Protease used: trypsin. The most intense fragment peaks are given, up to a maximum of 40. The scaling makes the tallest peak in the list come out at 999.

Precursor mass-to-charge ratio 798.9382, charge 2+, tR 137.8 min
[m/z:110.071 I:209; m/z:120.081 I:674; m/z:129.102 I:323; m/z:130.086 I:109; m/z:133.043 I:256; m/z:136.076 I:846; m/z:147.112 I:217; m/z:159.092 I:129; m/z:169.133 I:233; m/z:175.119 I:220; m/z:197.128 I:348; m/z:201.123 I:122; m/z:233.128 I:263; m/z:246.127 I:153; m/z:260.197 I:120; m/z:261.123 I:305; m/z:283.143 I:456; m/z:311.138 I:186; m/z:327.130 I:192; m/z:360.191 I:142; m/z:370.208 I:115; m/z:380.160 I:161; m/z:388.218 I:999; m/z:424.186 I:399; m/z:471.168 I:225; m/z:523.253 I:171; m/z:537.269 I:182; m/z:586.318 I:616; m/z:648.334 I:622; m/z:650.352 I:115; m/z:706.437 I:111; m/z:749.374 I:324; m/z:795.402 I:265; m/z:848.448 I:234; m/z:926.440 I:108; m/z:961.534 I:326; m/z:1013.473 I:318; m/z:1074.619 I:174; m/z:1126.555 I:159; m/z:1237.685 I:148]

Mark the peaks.
y1-H2O 129.102, y1-NH3 130.086, imm. Y 136.076, y1 147.112, a2 169.133, b2 197.128, y2 260.197, internal PND 327.130, b3 360.191, internal PYY 424.186, b4 523.253, internal PYYI 537.269, y5 586.318, internal PYYII 650.352, y6 749.374, y7 848.448, y8 961.534, y9 1074.619, y10 1237.685

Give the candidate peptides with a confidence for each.
VPYYIIVYPNDLK
Match confidence: very strong, 99%
Likely also present: FYC[+57.0215]LSMFPYPSGK (2+, m/z 798.87): b2 311.138, y4 388.218, b3 471.168, y6 648.334, y7 795.402, y8 926.440, y9 1013.473, y10 1126.555